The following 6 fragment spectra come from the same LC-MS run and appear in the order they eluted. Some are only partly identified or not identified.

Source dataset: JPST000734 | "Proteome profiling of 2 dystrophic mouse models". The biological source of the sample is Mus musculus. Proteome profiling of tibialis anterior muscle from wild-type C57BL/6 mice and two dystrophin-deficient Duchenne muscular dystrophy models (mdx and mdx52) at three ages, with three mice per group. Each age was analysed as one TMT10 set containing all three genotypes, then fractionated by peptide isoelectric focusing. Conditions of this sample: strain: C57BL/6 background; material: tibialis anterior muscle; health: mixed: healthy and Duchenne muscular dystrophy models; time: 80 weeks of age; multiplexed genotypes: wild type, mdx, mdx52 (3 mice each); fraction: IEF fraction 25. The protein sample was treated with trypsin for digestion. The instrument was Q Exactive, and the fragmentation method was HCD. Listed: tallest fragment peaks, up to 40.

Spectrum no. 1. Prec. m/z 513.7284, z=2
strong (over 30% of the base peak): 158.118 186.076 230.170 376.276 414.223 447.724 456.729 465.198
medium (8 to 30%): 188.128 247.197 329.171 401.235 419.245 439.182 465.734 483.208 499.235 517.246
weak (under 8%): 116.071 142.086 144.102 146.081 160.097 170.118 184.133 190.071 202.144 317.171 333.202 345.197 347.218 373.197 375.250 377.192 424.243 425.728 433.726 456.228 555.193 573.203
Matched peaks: nothing assigned
Call: unidentified
Observed mass: 1025.442 Da

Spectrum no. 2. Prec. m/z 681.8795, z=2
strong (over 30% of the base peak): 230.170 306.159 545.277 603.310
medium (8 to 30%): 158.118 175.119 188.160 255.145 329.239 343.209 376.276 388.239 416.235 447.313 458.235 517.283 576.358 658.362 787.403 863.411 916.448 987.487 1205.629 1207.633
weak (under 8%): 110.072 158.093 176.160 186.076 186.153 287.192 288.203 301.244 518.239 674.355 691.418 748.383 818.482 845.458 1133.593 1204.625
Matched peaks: tag ion at 230.170 | y1 at 376.276 | y2 at 447.313 | b5 at 787.403 | b6 at 916.448 | y3 at 576.358 | b4 at 658.362 | b7 at 987.487
Call: (tmt)-LEGEEEAK(tmt)
Match confidence: 65%
Other possibilities: none close
Observed mass: 1361.744 Da

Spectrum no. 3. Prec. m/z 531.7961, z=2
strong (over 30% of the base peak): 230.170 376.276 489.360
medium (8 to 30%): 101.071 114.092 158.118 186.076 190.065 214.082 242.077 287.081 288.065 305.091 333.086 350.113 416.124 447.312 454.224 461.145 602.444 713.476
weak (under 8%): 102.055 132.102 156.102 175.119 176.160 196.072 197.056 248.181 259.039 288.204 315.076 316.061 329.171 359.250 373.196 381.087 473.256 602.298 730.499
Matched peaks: nothing assigned
Call: no peptide assigned
Observed mass: 1061.578 Da

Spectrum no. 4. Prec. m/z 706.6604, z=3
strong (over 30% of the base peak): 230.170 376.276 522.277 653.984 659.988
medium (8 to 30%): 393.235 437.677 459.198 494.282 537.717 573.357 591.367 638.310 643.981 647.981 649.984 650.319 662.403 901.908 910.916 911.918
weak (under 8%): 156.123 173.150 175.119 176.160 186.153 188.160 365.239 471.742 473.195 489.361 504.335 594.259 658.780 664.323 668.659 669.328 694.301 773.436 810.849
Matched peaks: nothing assigned
Call: unidentified
Observed mass: 2116.959 Da

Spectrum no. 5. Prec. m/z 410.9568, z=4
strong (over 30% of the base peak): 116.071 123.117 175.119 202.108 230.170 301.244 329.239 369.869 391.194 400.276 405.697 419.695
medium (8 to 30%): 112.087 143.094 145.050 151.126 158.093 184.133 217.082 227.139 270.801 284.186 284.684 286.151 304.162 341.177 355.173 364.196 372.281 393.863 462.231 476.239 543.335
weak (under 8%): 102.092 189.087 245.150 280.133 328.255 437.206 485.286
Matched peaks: nothing assigned
Call: none found
Observed mass: 1639.798 Da

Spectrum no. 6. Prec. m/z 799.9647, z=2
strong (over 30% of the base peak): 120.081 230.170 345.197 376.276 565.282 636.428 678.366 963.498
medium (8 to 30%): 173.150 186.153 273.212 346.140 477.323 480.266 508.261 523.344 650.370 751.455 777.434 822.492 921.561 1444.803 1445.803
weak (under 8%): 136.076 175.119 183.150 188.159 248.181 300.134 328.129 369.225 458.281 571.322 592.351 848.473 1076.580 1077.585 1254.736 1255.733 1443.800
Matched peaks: tag ion at 230.170 | b1 at 345.197 | y1 at 376.276 | y3 at 636.428 | imm F at 120.081 | b6 at 963.498 | b2 at 508.261 | a2 at 480.266 | y4 at 751.455 | b5 at 848.473 | imm Y at 136.076 | y8 isotope at 1255.733 | y8 at 1254.736
Call: (tmt)-DYINIDFIK(tmt)
Match confidence: 50%
Other possibilities: (tmt)-DYINIDIFK(tmt) - 20%
Observed mass: 1597.915 Da